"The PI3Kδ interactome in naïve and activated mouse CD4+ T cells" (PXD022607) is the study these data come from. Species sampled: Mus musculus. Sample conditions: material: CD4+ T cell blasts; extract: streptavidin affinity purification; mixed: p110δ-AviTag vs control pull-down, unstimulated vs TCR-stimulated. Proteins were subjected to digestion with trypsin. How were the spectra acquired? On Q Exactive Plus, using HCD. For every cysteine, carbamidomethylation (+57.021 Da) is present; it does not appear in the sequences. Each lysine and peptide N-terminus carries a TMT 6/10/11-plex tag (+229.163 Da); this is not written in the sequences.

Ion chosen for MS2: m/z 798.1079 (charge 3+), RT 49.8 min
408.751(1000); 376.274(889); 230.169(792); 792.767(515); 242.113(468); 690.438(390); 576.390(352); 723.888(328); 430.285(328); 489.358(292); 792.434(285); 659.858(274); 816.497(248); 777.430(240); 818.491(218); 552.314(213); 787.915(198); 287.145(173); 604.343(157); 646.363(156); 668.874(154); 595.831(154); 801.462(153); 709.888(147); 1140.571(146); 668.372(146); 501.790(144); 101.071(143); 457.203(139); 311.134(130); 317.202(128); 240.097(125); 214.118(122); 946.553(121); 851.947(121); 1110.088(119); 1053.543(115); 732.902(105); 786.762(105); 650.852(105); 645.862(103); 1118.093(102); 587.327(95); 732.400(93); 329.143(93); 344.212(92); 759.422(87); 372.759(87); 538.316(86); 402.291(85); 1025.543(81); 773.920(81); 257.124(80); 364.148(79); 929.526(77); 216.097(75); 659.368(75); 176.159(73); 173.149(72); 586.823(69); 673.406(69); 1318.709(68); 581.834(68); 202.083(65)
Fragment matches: 376.274 -> y1, 489.358 -> y2, 576.390 -> y3, 690.438 -> y4, 818.491 -> y5, 946.553 -> y6, 344.212 -> b1, 816.497 -> b3, 408.751 -> b3^2, 501.790 -> b4^2, 552.314 -> b5^2, 595.831 -> b6^2, 1318.709 -> b7, 659.858 -> b7^2, 723.888 -> b8^2, 787.915 -> b9^2, 851.947 -> b10^2, 673.406 -> y4-17, 801.462 -> y5-17, 929.526 -> y6-17, 586.823 -> b6-18^2, 650.852 -> b7-18^2, 792.434 -> p-17^3, 202.083 -> internal-NS, 216.097 -> internal-SQ, 257.124 -> internal-QQ, 659.368 -> internal-KDW, 101.071 -> Q immonium, 230.169 -> intact tag, 587.327 -> b6-18^2 iso1, 792.767 -> p-17^3 iso1
Candidate sequences:
1. NKDWTSQQQQNSIK (confident, 99%)
Modified residues: only the fixed ones
Molecular formula: C95[13C]12H173N26[15N]3O32
Precursor error: -4.0 ppm
Matched intensity: 64%
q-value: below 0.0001
Organism: Mus musculus
Observed mass: 2391.302 Da
Order not fixed by the main ion series: K2-D3